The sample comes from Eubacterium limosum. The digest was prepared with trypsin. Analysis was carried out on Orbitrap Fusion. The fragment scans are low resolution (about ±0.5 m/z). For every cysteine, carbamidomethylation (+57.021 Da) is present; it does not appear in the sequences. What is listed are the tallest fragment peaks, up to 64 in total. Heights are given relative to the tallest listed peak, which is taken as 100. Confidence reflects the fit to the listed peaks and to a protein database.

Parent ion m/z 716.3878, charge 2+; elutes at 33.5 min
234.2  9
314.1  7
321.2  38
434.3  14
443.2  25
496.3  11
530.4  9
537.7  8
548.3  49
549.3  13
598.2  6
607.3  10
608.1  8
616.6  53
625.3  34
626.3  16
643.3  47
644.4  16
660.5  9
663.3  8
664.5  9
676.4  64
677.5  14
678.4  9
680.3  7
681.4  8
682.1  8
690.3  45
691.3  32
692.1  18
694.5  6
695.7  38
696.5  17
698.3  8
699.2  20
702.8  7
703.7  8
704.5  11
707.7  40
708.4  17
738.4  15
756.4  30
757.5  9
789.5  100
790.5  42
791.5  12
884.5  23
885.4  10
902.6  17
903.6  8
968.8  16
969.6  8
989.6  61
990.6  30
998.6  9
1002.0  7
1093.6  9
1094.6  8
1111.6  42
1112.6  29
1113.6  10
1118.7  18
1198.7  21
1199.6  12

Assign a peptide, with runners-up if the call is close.
AELESIIQNLSSK (near certain)

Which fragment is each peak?
m/z 234.2: y2
m/z 314.1: b3
m/z 321.2: y3
m/z 434.3: y4
m/z 443.2: b4
m/z 530.4: b5
m/z 548.3: y5
m/z 549.3: y5 M+1
m/z 616.6: y11++
m/z 625.3: b6-H2O
m/z 626.3: b6-H2O M+1
m/z 643.3: b6
m/z 644.4: b6 M+1
m/z 676.4: y6
m/z 677.5: y6 M+1
m/z 707.7: p-H2O++
m/z 738.4: b7-H2O
m/z 756.4: b7
m/z 757.5: b7 M+1
m/z 789.5: y7
m/z 790.5: y7 M+1
m/z 884.5: b8
m/z 885.4: b8 M+1
m/z 902.6: y8
m/z 903.6: y8 M+1
m/z 989.6: y9
m/z 990.6: y9 M+1
m/z 998.6: b9
m/z 1093.6: b10-H2O
m/z 1111.6: b10
m/z 1112.6: b10 M+1
m/z 1118.7: y10
m/z 1198.7: b11
m/z 1199.6: b11 M+1

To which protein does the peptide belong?
Ppx/GppA phosphatase family protein (PTZ04_21125, A0ABT5UUX9), residues 246 to 258; it is shared, with other genes numbering 1.

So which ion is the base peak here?
The ion observed at m/z 789.5 is y7. It represents the last 7 residues (IQNLSSK), charge 1+.

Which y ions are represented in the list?
y2, y3, y4, y5, y6, y7, y8, y9, y10 and y11.